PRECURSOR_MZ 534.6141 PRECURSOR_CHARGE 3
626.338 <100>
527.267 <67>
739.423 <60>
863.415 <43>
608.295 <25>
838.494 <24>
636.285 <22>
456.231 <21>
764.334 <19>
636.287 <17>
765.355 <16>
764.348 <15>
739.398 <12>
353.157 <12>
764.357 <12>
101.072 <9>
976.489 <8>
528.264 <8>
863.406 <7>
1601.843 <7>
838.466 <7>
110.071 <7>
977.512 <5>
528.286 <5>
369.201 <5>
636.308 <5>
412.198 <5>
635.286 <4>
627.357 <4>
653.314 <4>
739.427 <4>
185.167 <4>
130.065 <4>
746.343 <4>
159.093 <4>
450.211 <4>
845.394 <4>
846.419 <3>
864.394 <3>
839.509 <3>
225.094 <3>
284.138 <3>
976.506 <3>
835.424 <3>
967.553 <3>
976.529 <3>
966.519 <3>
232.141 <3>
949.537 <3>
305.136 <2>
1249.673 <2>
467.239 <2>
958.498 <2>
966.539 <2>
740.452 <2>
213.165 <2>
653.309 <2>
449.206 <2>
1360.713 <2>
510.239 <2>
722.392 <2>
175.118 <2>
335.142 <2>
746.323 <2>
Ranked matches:
1. HSQPWQVLVASHGR, confident, 99%
Monoisotopic mass: 1600.8223 Da
Intensity explained: 71%
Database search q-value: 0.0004
Explained peaks:
626.338 <100> <y6>
527.267 <67> <y5>
739.423 <60> <y7>
863.415 <43> <b7>
608.295 <25> <a5>
838.494 <24> <y8>
636.285 <22> <unassigned>
456.231 <21> <y4>
764.334 <19> <unassigned>
636.287 <17> <b5>
765.355 <16> <unassigned>
764.348 <15> <b6>
739.398 <12> <unassigned>
353.157 <12> <b3>
764.357 <12> <unassigned>
101.072 <9> <imm. Q>
976.489 <8> <unassigned>
528.264 <8> <unassigned>
863.406 <7> <unassigned>
1601.843 <7> <unassigned>
838.466 <7> <unassigned>
110.071 <7> <imm. H>
977.512 <5> <unassigned>
528.286 <5> <unassigned>
369.201 <5> <y3>
636.308 <5> <unassigned>
412.198 <5> <internal-QPW>
635.286 <4> <unassigned>
627.357 <4> <unassigned>
653.314 <4> <unassigned>
739.427 <4> <unassigned>
185.167 <4> <unassigned>
130.065 <4> <unassigned>
746.343 <4> <b6-H2O>
159.093 <4> <imm. W>
450.211 <4> <b4>
845.394 <4> <b7-H2O>
846.419 <3> <unassigned>
864.394 <3> <unassigned>
839.509 <3> <unassigned>
225.094 <3> <b2>
284.138 <3> <internal-PW>
976.506 <3> <b8>
835.424 <3> <a7>
967.553 <3> <unassigned>
976.529 <3> <unassigned>
966.519 <3> <unassigned>
232.141 <3> <y2>
949.537 <3> <y9-NH3>
305.136 <2> <unassigned>
1249.673 <2> <y11>
467.239 <2> <unassigned>
958.498 <2> <b8-H2O>
966.539 <2> <y9>
740.452 <2> <unassigned>
213.165 <2> <unassigned>
653.309 <2> <unassigned>
449.206 <2> <unassigned>
1360.713 <2> <y12-NH3>
510.239 <2> <y5-NH3>
722.392 <2> <y7-NH3>
175.118 <2> <y1>
335.142 <2> <b3-H2O>
746.323 <2> <unassigned>

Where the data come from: Organisms in this study: Pan troglodytes and Pongo pygmaeus. Proteolysis: trypsin. Instrument of acquisition: Orbitrap Fusion.